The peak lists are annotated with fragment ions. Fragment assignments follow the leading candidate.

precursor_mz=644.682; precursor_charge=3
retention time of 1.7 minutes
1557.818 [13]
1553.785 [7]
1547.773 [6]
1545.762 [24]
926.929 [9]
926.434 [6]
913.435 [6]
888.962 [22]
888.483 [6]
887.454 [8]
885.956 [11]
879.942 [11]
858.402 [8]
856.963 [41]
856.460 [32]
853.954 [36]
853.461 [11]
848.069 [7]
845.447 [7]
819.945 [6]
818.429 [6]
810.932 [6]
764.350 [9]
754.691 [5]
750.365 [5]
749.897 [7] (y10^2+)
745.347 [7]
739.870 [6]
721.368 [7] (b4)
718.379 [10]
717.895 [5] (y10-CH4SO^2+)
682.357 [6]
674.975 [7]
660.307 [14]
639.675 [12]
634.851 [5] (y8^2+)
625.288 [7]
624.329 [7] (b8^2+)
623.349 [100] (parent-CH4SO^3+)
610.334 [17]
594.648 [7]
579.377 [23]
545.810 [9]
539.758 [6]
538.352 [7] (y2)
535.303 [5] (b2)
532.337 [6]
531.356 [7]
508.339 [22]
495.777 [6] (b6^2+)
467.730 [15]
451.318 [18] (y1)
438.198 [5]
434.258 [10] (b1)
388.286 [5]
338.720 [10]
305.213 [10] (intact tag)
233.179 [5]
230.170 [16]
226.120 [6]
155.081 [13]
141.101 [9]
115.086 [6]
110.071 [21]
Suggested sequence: [+304.2071]-ETEGLRQEM[+15.9949]SK[+304.2071]
Probability correct: 90%
Modified residues: a TMTpro tag on the N-terminus, oxidation on M9 and a TMTpro tag on K11; Molecular formula: C68[13C]14H140N18[15N]4O28S; Theoretical neutral mass: 1931.0279 Da; Backbone bonds with an ion: 8 of 10; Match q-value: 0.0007; Observed mass: 1931.024 Da

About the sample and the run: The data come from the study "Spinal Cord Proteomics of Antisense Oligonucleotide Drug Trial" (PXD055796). The specimen is from Homo sapiens. Sample details: run type: fraction series; material: spinal cord tissue; extract: high-pH reversed-phase peptide fraction; fraction: 60. Protease used: trypsin. For these measurements the instrument was Orbitrap Astral and fragmentation was done by HCD.